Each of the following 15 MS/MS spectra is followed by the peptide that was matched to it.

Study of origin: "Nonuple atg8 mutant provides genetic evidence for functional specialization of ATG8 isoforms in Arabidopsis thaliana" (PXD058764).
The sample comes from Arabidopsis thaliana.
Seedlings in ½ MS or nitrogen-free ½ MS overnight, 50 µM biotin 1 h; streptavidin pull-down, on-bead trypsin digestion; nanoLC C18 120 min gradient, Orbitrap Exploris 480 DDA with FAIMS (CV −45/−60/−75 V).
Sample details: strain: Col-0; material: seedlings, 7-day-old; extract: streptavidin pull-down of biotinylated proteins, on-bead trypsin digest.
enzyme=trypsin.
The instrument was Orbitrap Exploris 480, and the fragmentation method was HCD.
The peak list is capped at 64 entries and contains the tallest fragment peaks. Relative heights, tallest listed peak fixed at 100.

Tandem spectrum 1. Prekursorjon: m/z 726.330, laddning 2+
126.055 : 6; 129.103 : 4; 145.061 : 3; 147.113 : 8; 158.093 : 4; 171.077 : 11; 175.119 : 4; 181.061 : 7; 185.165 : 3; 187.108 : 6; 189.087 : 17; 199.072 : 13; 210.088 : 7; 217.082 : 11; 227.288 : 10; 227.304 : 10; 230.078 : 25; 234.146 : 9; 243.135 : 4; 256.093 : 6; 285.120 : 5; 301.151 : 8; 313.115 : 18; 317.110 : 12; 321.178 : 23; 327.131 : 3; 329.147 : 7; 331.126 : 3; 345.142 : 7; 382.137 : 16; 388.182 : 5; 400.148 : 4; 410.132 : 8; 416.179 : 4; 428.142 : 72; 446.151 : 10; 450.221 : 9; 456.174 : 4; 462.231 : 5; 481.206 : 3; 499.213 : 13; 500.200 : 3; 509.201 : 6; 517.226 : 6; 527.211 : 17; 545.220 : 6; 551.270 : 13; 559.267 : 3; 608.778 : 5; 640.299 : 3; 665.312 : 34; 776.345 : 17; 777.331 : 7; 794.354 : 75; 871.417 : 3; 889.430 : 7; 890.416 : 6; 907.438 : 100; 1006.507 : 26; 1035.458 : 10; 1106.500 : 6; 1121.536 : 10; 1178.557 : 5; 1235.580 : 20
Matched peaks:
- y8, 907.438
- y7, 794.354
- b5-H2O, 428.142
- y6, 665.312
- y9, 1006.507
- int. GGD, 230.078
- y3, 321.178
- y12, 1235.580
- b4-H2O, 313.115
- a2, 189.087
- b6-H2O, 527.211
- y7-H2O, 776.345
- y5, 551.270
- b2-H2O, 199.072
- int. SGGD, 317.110
- b2, 217.082
- y10, 1121.536
- b5, 446.151
- y2, 234.146
- y4, 450.221
- y1, 147.113
- int. GGDV, 329.147
- int. ENT, 345.142
- y8-H2O, 889.430
- y7-NH3, 777.331
- b3-H2O, 256.093
- a6, 517.226
- y8-NH3, 890.416
- b6, 545.220
- y11, 1178.557
- y1-H2O, 129.103
- int. IE, 243.135
- int. ENT-H2O, 327.131
- b7-H2O, 640.299
- int. SG, 145.061
- b4, 331.126
Sequence: ESGGDVIENTESSK 99%

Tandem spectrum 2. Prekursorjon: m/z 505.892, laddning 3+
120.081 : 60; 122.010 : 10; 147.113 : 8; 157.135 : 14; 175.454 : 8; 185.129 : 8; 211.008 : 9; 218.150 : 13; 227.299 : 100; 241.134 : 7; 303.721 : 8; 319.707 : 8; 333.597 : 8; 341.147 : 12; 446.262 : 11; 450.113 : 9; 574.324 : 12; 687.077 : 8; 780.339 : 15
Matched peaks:
- imm F, 120.081
- y7, 780.339
- y2, 218.150
- y5, 574.324
- int. PEN, 341.147
- y4, 446.262
- int. GC(+45.99)QD, 450.113
- y1, 147.113
Sequence: FPENFTGC(+45.99)QDLAK 90%

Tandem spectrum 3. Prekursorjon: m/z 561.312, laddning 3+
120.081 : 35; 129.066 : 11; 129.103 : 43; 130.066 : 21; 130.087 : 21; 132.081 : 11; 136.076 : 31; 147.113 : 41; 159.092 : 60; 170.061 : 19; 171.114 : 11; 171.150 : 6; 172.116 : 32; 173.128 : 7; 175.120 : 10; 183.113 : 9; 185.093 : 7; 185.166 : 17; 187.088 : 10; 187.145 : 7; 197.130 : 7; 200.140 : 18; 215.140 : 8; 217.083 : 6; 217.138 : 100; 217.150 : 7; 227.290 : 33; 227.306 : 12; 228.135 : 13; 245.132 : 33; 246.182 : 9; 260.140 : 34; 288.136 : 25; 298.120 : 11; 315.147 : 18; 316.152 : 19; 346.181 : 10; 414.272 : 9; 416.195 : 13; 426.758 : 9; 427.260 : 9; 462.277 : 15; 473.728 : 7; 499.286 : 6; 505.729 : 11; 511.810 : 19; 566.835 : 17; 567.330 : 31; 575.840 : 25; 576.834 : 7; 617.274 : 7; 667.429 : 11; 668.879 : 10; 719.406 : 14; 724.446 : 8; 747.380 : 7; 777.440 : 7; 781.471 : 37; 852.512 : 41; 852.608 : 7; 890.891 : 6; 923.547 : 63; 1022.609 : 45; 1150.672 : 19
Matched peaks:
- a2, 217.138
- y10, 923.547
- imm W, 159.092
- y11, 1022.609
- y1-H2O, 129.103
- y1, 147.113
- y9, 852.512
- y8, 781.471
- int. TW-CO, 260.140
- b2, 245.132
- y12-NH3++, 567.330
- y12++, 575.840
- int. TW, 288.136
- y1-NH3, 130.087
- y12, 1150.672
- y11++, 511.810
- int. WQ, 315.147
- int. QV-CO, 200.140
- y10++, 462.277
- y14++, 719.406
- int. QV, 228.135
- int. TWQ, 416.195
- y6, 667.429
- int. AG, 129.066
- int. VA, 171.114
- y13++, 668.879
- b3, 346.181
- y9++ isotope, 427.260
- y9++, 426.758
- y4, 414.272
- int. LT, 215.140
- y7, 724.446
- int. LT-CO, 187.145
- int. LT-H2O, 197.130
Sequence: MLTWQVAAGGPRPGLK 99%

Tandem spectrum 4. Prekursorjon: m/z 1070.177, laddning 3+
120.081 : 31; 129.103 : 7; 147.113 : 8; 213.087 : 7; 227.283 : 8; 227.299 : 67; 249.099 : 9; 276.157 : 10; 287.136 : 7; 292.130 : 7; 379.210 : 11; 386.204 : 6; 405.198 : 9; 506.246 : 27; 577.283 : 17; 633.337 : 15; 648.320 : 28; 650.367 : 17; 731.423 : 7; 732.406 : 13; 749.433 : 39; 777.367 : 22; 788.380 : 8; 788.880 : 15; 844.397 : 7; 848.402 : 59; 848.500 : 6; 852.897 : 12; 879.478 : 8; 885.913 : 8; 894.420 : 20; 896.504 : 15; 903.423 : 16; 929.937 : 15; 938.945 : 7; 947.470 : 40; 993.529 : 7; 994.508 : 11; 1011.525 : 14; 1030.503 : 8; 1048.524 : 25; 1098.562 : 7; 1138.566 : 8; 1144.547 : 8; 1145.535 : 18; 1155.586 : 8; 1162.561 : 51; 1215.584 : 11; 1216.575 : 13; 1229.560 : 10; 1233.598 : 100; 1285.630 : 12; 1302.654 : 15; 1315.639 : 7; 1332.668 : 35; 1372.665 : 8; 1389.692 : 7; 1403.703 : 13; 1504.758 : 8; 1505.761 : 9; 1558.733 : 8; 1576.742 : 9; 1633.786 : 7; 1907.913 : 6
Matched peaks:
- y12, 1233.598
- y8, 848.402
- y11, 1162.561
- y9, 947.470
- b7, 749.433
- y13, 1332.668
- imm F, 120.081
- y6, 648.320
- y4, 506.246
- y10, 1048.524
- y7, 777.367
- b17-H2O++, 894.420
- y11-NH3, 1145.535
- y5, 577.283
- b6, 650.367
- b17++, 903.423
- b18-H2O++, 929.937
- b6-NH3, 633.337
- b8, 896.504
- b12, 1302.654
- b9, 1011.525
- y14, 1403.703
- b24++, 1216.575
- b7-NH3, 732.406
- b16++, 852.897
- b12-NH3, 1285.630
- b9-NH3, 994.508
- y12-H2O, 1215.584
- b3, 379.210
- y2, 276.157
- y15 isotope, 1505.761
- b2-NH3, 249.099
- y3, 405.198
- y15, 1504.758
- b11, 1155.586
- y11-H2O, 1144.547
- b15-NH3, 1558.733
- b13-NH3, 1372.665
- b8-NH3, 879.478
- y1, 147.113
- y10-H2O, 1030.503
- b15++, 788.380
- b11-NH3, 1138.566
- b7-H2O, 731.423
- y1-H2O, 129.103
- b16-NH3++, 844.397
- y16, 1633.786
- b10, 1098.562
- int. SGF, 292.130
- b13, 1389.692
- y13-NH3, 1315.639
- int. ANT, 287.136
- b9-H2O, 993.529
- b18++, 938.945
- int. VANT, 386.204
Sequence: QHLTGLVFDSGFSGEETAVANTVAEAATEEK 99%

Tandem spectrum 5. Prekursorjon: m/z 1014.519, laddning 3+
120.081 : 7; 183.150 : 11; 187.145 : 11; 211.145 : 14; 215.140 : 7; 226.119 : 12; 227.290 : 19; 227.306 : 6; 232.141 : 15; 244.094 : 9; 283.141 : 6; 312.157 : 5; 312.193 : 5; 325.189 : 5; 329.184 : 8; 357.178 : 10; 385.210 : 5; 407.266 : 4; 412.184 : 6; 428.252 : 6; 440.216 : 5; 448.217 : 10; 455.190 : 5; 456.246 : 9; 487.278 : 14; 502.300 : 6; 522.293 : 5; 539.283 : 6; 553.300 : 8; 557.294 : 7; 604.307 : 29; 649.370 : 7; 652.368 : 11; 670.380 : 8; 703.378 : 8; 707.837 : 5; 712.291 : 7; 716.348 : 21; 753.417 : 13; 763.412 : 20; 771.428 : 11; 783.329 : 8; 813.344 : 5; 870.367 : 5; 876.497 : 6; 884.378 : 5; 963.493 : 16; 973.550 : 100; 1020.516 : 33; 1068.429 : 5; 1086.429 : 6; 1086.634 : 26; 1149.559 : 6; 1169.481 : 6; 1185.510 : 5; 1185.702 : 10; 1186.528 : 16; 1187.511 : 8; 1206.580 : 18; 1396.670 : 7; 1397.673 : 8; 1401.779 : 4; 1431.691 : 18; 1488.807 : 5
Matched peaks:
- y9, 973.550
- y10, 1086.634
- y7, 763.412
- int. LP, 211.145
- y9++, 487.278
- b8-H2O, 753.417
- int. LP-CO, 183.150
- int. TL-CO, 187.145
- b8, 771.428
- b7-H2O, 652.368
- b4, 357.178
- y11, 1185.702
- b5, 456.246
- b3, 244.094
- b7, 670.380
- a4, 329.184
- y6, 649.370
- int. PNQDQE, 712.291
- b6, 557.294
- int. TL, 215.140
- imm F, 120.081
- y5, 502.300
- y8, 876.497
- a5, 428.252
- b6-H2O, 539.283
- y6++, 325.189
- int. PNQD, 455.190
- int. DGLV, 385.210
- y14, 1488.807
- int. LTP, 312.193
- y13, 1401.779
Sequence: ADGLVTLTPNQDQEASSEVLPINFNGLAK 99%

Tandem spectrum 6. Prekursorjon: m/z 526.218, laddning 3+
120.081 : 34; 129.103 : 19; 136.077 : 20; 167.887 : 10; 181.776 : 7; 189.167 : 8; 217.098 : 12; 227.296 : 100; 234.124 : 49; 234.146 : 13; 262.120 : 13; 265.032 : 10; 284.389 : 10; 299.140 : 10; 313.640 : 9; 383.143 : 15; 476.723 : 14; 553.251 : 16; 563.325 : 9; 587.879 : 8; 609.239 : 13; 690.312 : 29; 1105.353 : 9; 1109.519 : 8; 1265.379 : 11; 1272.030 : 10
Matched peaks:
- a2, 234.124
- imm F, 120.081
- y6, 690.312
- imm Y, 136.077
- y1-H2O, 129.103
- y5, 553.251
- y3, 383.143
- y8++, 476.723
- b2, 262.120
- y2, 234.146
- int. C(+45.99)D, 265.032
Sequence: NFVC(+45.99)DYVHAVC(+45.99)SK 99%

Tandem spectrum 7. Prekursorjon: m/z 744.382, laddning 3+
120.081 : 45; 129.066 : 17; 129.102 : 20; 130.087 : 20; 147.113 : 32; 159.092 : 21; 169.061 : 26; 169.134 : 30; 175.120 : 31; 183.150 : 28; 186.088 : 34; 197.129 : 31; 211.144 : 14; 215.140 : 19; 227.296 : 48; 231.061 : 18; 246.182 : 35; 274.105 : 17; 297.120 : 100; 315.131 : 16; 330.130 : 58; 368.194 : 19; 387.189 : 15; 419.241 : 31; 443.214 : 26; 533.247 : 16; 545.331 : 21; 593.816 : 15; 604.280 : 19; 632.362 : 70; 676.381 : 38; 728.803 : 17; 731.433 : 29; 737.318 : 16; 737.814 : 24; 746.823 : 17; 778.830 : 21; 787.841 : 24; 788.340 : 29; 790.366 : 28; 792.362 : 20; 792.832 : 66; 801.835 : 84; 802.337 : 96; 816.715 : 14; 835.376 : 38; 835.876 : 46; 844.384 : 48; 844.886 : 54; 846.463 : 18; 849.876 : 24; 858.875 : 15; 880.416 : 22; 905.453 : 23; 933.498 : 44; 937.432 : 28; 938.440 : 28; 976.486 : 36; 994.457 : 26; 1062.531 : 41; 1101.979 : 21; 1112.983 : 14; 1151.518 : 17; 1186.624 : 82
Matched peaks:
- y11, 1186.624
- b3, 330.130
- imm F, 120.081
- y6, 676.381
- y9, 976.486
- y3, 419.241
- y1, 175.120
- b4, 443.214
- y8, 905.453
- b2, 231.061
- y11++, 593.816
Sequence: DDVLLAFDGVPIANDGTVPFR 90%

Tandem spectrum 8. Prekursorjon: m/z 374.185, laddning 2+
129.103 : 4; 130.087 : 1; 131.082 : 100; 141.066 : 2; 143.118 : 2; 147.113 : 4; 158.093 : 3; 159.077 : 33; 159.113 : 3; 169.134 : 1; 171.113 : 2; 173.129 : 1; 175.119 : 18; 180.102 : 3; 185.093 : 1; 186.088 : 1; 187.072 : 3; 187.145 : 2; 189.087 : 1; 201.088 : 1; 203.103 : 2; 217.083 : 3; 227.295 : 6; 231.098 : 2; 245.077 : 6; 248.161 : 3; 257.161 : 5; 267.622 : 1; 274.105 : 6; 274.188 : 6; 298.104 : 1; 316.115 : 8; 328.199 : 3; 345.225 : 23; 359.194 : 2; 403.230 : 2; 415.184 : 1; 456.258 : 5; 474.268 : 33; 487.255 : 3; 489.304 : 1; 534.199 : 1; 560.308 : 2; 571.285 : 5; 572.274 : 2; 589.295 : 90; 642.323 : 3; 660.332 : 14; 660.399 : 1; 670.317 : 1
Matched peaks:
- a2, 131.082
- y5, 589.295
- b2, 159.077
- y4, 474.268
- y3, 345.225
- y1, 175.119
- y6, 660.332
- int. ADE, 316.115
- int. DE, 245.077
- y2, 274.188
- b3, 274.105
- y4-H2O, 456.258
- y2-NH3, 257.161
- y5-H2O, 571.285
- int. DE-CO, 217.083
- y1-NH3, 158.093
- int. AD, 187.072
- y3-NH3, 328.199
- y6-H2O, 642.323
- y5-NH3, 572.274
- b2-H2O, 141.066
- int. AV-CO, 143.118
- int. AV, 171.113
- int. EA, 201.088
- int. ADE-H2O, 298.104
- int. DEAV, 415.184
Sequence: SADEAVR 99%

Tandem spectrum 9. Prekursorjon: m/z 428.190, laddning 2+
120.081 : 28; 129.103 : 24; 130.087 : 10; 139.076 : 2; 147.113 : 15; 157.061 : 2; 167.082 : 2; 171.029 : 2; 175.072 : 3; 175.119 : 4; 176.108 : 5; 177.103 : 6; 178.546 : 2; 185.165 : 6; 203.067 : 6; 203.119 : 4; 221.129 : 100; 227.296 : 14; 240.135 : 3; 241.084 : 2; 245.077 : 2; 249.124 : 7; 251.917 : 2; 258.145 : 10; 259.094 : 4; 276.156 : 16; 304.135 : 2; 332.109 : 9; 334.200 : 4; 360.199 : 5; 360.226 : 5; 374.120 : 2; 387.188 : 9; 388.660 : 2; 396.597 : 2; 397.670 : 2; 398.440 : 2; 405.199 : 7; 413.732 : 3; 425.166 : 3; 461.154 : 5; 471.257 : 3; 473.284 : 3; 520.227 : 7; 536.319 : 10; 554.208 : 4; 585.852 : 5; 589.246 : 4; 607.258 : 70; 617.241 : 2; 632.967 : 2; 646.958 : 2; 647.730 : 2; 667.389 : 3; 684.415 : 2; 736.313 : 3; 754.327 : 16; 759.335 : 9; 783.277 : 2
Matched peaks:
- a2, 221.129
- y5, 607.258
- imm F, 120.081
- y1-H2O, 129.103
- y2, 276.156
- y6, 754.327
- y1, 147.113
- y1-NH3, 130.087
- y2-H2O, 258.145
- y3-H2O, 387.188
- int. SDE, 332.109
- b2, 249.124
- y4, 520.227
- y3, 405.199
- int. SD, 203.067
- int. SDEE, 461.154
- y5-H2O, 589.246
- int. EE, 259.094
- y6-H2O, 736.313
- int. SD-CO, 175.072
- int. DE, 245.077
- int. DEE, 374.120
- y5++, 304.135
- int. EE-H2O, 241.084
Sequence: TFSDEEK 99%

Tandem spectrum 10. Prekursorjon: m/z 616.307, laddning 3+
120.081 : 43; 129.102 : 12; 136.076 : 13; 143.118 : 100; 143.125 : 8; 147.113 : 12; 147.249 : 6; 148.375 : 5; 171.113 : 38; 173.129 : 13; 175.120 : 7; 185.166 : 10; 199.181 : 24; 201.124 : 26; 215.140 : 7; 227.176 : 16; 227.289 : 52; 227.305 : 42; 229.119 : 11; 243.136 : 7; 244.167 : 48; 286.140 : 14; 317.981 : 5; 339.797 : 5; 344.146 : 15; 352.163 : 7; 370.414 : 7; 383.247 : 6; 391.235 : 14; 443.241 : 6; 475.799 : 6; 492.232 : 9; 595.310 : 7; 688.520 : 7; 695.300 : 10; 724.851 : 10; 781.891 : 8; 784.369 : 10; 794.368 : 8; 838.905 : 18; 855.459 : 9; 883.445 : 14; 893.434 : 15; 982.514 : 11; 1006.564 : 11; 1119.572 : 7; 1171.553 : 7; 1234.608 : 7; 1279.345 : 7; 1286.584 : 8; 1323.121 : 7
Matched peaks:
- a2, 143.118
- y2, 244.167
- imm F, 120.081
- b2, 171.113
- int. LD-CO, 201.124
- y14++, 838.905
- int. DLD, 344.146
- y7, 883.445
- b3, 286.140
- y3, 391.235
- y1, 147.113
- y1-H2O, 129.102
- int. LD, 229.119
- y8, 982.514
- y6, 784.369
- y12++, 724.851
- int. VDH, 352.163
- b6-H2O, 595.310
- y9, 1119.572
- y10, 1234.608
Sequence: GLDLDVDHVVMFDFPK 99%

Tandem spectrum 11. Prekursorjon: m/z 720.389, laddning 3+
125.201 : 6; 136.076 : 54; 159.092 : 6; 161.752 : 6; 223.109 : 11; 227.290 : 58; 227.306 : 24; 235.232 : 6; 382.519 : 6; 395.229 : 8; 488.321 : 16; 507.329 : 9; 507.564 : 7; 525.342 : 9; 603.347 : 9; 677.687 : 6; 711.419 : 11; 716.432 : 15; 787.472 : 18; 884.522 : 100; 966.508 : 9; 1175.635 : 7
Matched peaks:
- y8, 884.522
- imm Y, 136.076
- y7, 787.472
- y4, 488.321
- y6, 716.432
- b6, 711.419
- b9-H2O, 966.508
- b5-H2O, 507.329
- b5, 525.342
- y5, 603.347
- b4-NH3, 395.229
- y10, 1175.635
- imm W, 159.092
Sequence: QLVALWADSYQPALDLLSR 90%

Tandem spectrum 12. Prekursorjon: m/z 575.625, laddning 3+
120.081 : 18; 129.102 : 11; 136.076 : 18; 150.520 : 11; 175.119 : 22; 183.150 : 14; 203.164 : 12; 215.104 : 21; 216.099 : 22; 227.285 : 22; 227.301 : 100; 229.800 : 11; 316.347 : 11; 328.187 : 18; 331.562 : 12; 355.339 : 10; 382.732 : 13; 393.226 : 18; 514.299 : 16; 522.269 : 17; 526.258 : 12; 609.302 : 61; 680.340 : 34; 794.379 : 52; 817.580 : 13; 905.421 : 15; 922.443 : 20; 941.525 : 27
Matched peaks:
- y5, 609.302
- y7, 794.379
- y6, 680.340
- int. SQ, 216.099
- y1, 175.119
- b2, 215.104
- y8, 922.443
- imm F, 120.081
- b3, 328.187
- y3, 393.226
- y4, 522.269
- y8-NH3, 905.421
Sequence: VDIFSQLQNASEAFR 99%

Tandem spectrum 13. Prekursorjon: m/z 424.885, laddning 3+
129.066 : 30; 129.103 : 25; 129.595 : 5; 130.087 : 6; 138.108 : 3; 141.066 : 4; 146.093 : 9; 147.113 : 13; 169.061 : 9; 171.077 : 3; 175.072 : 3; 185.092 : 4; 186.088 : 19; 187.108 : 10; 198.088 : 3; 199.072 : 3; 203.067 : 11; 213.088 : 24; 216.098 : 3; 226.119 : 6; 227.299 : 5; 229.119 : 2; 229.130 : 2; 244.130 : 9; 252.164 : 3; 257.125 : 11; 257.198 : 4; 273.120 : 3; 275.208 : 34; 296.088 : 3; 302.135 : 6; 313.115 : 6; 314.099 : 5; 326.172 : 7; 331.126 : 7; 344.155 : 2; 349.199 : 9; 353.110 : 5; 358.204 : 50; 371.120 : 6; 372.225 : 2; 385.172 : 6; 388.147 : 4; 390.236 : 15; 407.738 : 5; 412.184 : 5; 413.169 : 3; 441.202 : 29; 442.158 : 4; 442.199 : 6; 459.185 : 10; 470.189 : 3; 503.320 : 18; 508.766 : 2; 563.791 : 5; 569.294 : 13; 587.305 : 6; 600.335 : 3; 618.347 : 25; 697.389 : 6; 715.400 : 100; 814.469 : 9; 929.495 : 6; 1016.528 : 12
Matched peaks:
- y6, 715.400
- y6++, 358.204
- y2, 275.208
- b2, 129.066
- int. PDID, 441.202
- y1-H2O, 129.103
- y5, 618.347
- int. PD, 213.088
- int. GQ, 186.088
- y4, 503.320
- y3, 390.236
- int. PDIDK, 569.294
- y1, 147.113
- y9, 1016.528
- b3, 257.125
- int. SD, 203.067
- b5, 459.185
- y3-NH3++, 187.108
- int. DK, 244.130
- y6-H2O++, 349.199
- y7, 814.469
- int. PDI, 326.172
- int. QSD, 331.126
- y6-H2O, 697.389
- y8, 929.495
- int. SDV, 302.135
- int. QSD-H2O, 313.115
- y1-NH3, 130.087
- y10-H2O++, 563.791
- y7++, 407.738
- y2-NH3++, 129.595
- int. PD-CO, 185.092
- int. GQSD, 388.147
- y2-H2O, 257.198
- b5-NH3, 442.158
- y5-H2O, 600.335
- int. QS-H2O, 198.088
- int. QS, 216.098
- int. SD-CO, 175.072
- y4++, 252.164
- int. GQS, 273.120
- y2++, 138.108
- b4, 344.155
- a3, 229.130
- y9++, 508.766
- int. DI, 229.119
- y3-H2O, 372.225
Sequence: AGQSDVPDIDKK 99%

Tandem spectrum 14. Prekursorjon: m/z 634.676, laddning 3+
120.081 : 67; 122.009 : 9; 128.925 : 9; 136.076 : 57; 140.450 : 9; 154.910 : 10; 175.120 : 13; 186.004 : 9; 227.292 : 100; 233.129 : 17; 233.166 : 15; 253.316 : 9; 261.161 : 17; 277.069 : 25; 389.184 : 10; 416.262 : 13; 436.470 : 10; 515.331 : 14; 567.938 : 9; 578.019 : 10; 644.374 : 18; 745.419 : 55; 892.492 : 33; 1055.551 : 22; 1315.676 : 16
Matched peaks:
- imm F, 120.081
- imm Y, 136.076
- y6, 745.419
- y7, 892.492
- y8, 1055.551
- y5, 644.374
- b2, 261.161
- y10, 1315.676
- a2, 233.166
- y4, 515.331
- y1, 175.120
- y3, 416.262
Sequence: IFVGGLPYYFTEVQIR 99%

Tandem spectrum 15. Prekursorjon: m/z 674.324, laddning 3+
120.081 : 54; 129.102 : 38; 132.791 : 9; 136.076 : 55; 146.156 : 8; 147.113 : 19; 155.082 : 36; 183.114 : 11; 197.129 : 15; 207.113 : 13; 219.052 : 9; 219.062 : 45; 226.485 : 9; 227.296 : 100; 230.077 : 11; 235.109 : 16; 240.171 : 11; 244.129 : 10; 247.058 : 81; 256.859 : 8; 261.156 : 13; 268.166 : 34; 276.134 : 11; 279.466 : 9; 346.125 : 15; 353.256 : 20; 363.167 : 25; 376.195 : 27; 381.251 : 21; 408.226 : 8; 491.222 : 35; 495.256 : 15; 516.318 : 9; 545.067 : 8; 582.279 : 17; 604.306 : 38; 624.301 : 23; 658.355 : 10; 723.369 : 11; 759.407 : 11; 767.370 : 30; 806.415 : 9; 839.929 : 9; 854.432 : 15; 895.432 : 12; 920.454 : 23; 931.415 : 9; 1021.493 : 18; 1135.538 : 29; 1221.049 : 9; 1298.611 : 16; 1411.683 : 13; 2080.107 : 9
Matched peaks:
- imm Y, 136.076
- imm F, 120.081
- y6, 604.306
- y5, 491.222
- y7, 767.370
- y4, 376.195
- b3, 363.167
- b2, 235.109
- a2, 207.113
- y8, 895.432
- b7-H2O, 759.407
Sequence: AYQISTLSDFQYIDSGGR 90%